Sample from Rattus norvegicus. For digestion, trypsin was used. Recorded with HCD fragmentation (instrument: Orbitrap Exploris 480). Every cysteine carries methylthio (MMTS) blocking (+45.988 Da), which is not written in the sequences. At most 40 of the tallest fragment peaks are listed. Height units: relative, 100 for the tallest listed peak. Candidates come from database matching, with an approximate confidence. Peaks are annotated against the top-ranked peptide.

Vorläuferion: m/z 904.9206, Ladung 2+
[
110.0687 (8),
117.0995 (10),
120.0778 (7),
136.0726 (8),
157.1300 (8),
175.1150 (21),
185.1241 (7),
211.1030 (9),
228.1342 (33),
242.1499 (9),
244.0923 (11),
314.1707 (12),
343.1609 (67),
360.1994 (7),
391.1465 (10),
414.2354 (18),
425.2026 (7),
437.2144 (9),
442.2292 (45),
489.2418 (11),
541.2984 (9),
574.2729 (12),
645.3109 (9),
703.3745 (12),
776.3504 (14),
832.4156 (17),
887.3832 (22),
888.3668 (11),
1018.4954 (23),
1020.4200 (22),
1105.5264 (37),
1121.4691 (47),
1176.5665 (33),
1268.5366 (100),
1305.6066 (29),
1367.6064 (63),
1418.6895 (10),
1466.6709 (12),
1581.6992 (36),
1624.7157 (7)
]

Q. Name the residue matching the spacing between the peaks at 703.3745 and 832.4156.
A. Observed difference: 129.0411. Matching residue: glutamate (E). Residue mass: 129.0426.

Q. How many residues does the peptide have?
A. 16 residues.

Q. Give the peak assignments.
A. 360.20 y3, 489.24 y4, 703.37 y6, 832.42 y7, 1018.50 y8, 1105.53 y9, 1176.57 y10, 1305.61 y11, 1418.69 y12, 1624.72 y14, 242.15 b3, 391.15 b4, 314.17 internal LEA

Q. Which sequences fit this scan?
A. ALGCLEASWETIEQGR
How sure: high, 99%

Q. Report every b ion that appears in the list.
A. b3 and b4.